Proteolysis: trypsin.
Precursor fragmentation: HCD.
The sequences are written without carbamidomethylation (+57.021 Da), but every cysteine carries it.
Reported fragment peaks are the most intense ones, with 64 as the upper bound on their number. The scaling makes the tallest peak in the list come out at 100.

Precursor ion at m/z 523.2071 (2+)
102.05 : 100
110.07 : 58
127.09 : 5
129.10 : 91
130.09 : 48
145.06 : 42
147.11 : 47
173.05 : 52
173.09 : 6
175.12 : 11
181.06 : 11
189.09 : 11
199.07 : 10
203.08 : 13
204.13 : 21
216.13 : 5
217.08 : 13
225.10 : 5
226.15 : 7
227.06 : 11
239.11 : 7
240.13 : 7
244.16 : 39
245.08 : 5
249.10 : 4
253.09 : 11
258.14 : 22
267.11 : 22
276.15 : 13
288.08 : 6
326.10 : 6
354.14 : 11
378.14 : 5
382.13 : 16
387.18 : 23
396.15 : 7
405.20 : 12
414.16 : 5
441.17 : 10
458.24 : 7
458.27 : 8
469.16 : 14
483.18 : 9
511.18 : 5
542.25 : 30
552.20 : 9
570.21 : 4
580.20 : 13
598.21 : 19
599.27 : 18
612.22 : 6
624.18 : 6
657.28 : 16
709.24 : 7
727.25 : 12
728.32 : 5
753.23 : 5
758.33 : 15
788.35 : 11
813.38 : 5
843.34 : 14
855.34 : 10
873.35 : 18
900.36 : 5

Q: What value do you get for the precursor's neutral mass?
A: It is 1044.400 Da, since (m/z − 1.00728) × 2 gives that value.

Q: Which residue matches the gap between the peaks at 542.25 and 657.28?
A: The gap amounts to 115.03; the matching residue is aspartate (D) at residue mass 115.03.

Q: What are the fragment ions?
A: 147.11 (y1), 276.15 (y2), 405.20 (y3), 542.25 (y4), 657.28 (y5), 758.33 (y6), 873.35 (y7), 173.05 (b1), 288.08 (b2), 129.10 (y1-H2O), 130.09 (y1-NH3), 258.14 (y2-H2O), 387.18 (y3-H2O), 855.34 (y7-H2O), 145.06 (a1), 354.14 (int(TDH)), 378.14 (int(HEE-H2O)), 382.13 (int(DHE)), 396.15 (int(HEE)), 469.16 (int(DTDH)), 483.18 (int(TDHE)), 511.18 (int(DHEE)), 102.05 (imm. E), 110.07 (imm. H)

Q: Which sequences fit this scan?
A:
- (+43.01)-EDTDHEEK [99%]